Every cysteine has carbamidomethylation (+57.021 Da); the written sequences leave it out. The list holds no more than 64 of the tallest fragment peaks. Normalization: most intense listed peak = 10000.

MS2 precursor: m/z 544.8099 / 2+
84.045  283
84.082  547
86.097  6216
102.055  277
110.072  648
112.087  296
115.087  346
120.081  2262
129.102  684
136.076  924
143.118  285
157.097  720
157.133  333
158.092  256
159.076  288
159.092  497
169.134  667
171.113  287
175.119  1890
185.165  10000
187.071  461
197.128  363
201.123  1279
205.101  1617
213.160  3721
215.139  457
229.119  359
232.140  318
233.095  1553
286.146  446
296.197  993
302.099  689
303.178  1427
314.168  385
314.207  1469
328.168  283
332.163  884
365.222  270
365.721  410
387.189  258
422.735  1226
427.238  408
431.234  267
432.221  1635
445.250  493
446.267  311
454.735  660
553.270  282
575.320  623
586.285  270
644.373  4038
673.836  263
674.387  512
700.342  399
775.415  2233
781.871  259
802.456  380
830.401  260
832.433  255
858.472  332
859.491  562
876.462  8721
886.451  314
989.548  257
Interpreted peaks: 175.119 = y1 +R, 232.140 = y2 +G, 303.178 = y3 +A, 432.221 = y4 +E, 644.373 = y6 +VI, 775.415 = y7 +M, 876.462 = y8 +T, 989.548 = y9 +I, 213.160 = b2 +VI, 314.207 = b3 +T, 445.250 = b4 +M, 158.092 = y1-17, 296.197 = b3-18, 427.238 = b4-18, 185.165 = a2, 197.128 = int(IT-18), 205.101 = int(TM-28), 215.139 = int(IT), 233.095 = int(TM), 332.163 = int(TMV), 84.045 = immonium E-18, 86.097 = immonium L/I, 102.055 = immonium E, 112.087 = immonium R-17
Possible identities:
1. VITMVIEAGR (prob. 99%)
Elemental formula: C47H85N13O14S | Precursor mass error: -0.7 ppm | Matched intensity: 71% | Organism: Frankia alni | Order not fixed by the main ion series: V5-I6

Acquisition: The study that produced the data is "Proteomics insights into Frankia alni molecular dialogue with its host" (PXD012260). Organism(s): Frankia alni ACN14a. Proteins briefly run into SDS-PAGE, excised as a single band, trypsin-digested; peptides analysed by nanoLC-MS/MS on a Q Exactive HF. Sample details: strain: ACN14a. Digested with trypsin.